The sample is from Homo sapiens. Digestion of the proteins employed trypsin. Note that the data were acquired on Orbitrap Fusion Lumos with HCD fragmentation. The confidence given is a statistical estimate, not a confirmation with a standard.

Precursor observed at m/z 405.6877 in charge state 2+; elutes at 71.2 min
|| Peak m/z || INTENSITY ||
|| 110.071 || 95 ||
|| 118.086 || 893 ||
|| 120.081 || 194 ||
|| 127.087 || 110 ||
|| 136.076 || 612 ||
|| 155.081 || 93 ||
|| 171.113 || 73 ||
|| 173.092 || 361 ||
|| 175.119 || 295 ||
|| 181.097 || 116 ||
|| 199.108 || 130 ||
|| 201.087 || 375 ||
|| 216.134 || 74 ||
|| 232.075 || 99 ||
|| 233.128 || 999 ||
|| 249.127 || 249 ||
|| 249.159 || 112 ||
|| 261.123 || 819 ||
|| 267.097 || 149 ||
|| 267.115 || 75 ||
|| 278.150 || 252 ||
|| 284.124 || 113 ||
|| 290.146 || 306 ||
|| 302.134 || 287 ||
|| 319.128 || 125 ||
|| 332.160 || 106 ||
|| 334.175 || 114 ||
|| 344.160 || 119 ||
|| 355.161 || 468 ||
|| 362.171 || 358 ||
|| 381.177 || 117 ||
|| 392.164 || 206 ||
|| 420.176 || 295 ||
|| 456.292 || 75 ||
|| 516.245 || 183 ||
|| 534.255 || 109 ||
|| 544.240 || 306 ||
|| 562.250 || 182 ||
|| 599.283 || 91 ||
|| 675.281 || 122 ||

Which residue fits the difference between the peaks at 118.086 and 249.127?
For a gap of 131.041, the match is methionine (M), with residue mass 131.040.

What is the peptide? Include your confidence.
AETPYMV (95%)

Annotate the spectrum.
118.09 -> y(1) | 136.08 -> Y immonium | 201.09 -> b(2) | 173.09 -> a(2) | 362.17 -> TPY internal | 544.24 -> b(5)-H2O | 302.13 -> b(3) | 249.13 -> y(2) | 392.16 -> PYM internal | 562.25 -> b(5) | 675.28 -> b(6)-H2O | 344.16 -> TPY-H2O internal | 381.18 -> b(4)-H2O | 284.12 -> b(3)-H2O | 534.26 -> a(5)

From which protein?
Cartilage intermediate layer protein 1 (CILP, O75339), residues 306 to 312.